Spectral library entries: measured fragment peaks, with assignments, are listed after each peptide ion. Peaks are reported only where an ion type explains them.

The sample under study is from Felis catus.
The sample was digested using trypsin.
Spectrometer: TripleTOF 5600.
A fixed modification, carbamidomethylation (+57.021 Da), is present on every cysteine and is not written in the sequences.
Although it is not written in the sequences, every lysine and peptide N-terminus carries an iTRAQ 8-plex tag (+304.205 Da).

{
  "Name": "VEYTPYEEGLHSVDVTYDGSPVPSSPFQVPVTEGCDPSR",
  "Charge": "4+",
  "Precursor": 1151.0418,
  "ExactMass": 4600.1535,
  "msms": [[110.071,9.6,"imm H"],[136.074,7.0,"imm Y"],[157.097,5.5,"internal-SP-CO"],[169.133,20.5,"internal-PV-CO"],[175.118,9.4,"y1"],[185.091,6.4,"internal-SP"],[197.128,11.4,"internal-PV"],[245.127,13.1,"y2-NH3"],[254.114,14.2,"internal-PSS-H2O"],[262.154,6.5,"y2"],[272.124,5.5,"internal-PSS"],[305.209,9.1,"whole tag"],[341.190,4.8,"y3-H2O"],[342.171,3.9,"y3-NH3"],[359.203,100.0,"y3"],[373.187,41.0,"internal-PFQ"],[376.281,4.8,"a1"],[404.275,28.3,"b1"],[460.215,6.8,"internal-SPFQ"],[472.254,10.9,"internal-PFQV"],[533.320,18.4,"b2"],[644.301,12.9,"internal-PSSPFQ"],[668.392,3.6,"a3"],[691.294,12.1,"y6"],[696.381,18.4,"b3"],[779.424,8.7,"b4-H2O"],[797.422,24.6,"b4"],[820.319,6.9,"y7"],[921.351,19.9,"y8"],[1012.013,4.2,"b15 2+"],[1053.508,3.8,"b16-H2O 2+"],[1057.540,3.3,"b6"],[1117.491,91.1,"y10"],[1186.580,5.1,"b7"],[1216.578,10.5,"y11"],[1273.575,3.7,"b20 2+"],[1315.612,4.3,"b8"],[1344.632,5.0,"y12"],[1372.676,5.4,"b9"],[1691.782,4.0,"b12-H2O"],[1709.817,6.5,"b12"],[1923.938,20.2,"b14"],[2123.992,4.1,"b16"],[2301.064,3.7,"precursor 2+"],[2402.157,4.5,"b18"],[2528.178,7.8,"b20-H2O"],[2742.282,6.5,"b22"]]
}
Confidence: secure, 99%

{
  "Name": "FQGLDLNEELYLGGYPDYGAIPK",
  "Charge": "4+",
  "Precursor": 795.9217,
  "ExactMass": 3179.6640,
  "msms": [[136.076,75.4,"imm Y"],[228.135,11.1,"internal-LGG"],[292.129,10.0,"internal-YGA"],[305.212,22.5,"whole tag"],[373.137,16.2,"internal-NEE"],[376.148,19.6,"internal-YPD"],[451.316,100.0,"y1"],[452.278,44.8,"b1"],[548.370,37.3,"y2"],[580.334,42.3,"b2"],[637.349,26.5,"b3"],[661.468,9.0,"y3"],[750.456,20.3,"b4"],[789.519,9.0,"y5"],[865.484,57.1,"b5"],[978.555,58.5,"b6"],[1092.585,32.2,"b7"],[1093.563,10.0,"y17-NH3 2+"],[1221.636,49.7,"b8"],[1350.686,17.8,"b9"],[1463.768,17.6,"b10"]]
}
Confidence: secure, 99%

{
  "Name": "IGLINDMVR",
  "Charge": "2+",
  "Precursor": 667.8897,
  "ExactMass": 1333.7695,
  "msms": [[158.094,5.7,"y1-NH3"],[175.120,27.5,"y1"],[305.210,15.4,"whole tag"],[388.204,3.9,"y3-NH3"],[390.309,5.5,"a1"],[405.228,29.3,"y3"],[418.293,37.4,"b1"],[475.312,7.3,"b2"],[588.405,7.3,"b3"],[634.298,5.9,"y5"],[701.483,3.8,"b4"],[747.396,7.8,"y6"],[815.527,3.4,"b5"],[860.475,4.9,"y7"],[917.475,37.4,"y8"],[930.568,5.0,"b6"],[1061.593,3.2,"b7"],[1334.776,100.0,"precursor"]]
}
Confidence: secure, 99%